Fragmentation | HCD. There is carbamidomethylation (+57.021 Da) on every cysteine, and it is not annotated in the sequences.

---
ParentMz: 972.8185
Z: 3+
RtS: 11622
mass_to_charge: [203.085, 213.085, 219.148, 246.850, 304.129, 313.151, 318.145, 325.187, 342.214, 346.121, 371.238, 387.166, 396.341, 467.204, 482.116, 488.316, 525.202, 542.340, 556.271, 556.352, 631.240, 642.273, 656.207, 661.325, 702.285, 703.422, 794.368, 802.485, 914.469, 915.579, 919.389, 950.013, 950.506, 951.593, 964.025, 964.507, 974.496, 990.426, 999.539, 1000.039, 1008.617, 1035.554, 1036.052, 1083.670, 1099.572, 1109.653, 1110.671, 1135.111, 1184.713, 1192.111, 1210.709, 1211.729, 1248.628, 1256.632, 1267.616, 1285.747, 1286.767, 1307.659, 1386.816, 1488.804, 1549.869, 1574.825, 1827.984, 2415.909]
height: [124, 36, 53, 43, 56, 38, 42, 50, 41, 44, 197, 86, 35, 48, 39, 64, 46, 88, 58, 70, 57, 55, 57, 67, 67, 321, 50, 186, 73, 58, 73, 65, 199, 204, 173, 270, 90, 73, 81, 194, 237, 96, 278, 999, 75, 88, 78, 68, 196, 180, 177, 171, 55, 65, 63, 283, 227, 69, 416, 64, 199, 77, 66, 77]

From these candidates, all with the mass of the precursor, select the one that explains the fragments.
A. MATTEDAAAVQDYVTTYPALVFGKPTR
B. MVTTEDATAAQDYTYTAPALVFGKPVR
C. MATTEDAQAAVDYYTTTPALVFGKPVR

C; MATTEDAQAAVDYYTTTPALVFGKPVR.

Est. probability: 0.99
Fragment ions: b2 at 203.085, b3 at 304.129, TED internal at 346.121, y3 at 371.238, b4-H2O at 387.166, y10++ at 542.340, y5 at 556.352, b6-H2O at 631.240, b7-H2O at 702.285, y6 at 703.422, y7 at 802.485, y16++ at 914.469, y8 at 915.579, b9 at 919.389, y17++ at 964.025, b10 at 990.426, y18++ at 999.539, y10 at 1083.670, y11 at 1184.713, y22++ at 1192.111, y23++ at 1256.632, y12 at 1285.747, y13 at 1386.816, y14 at 1549.869, y16 at 1827.984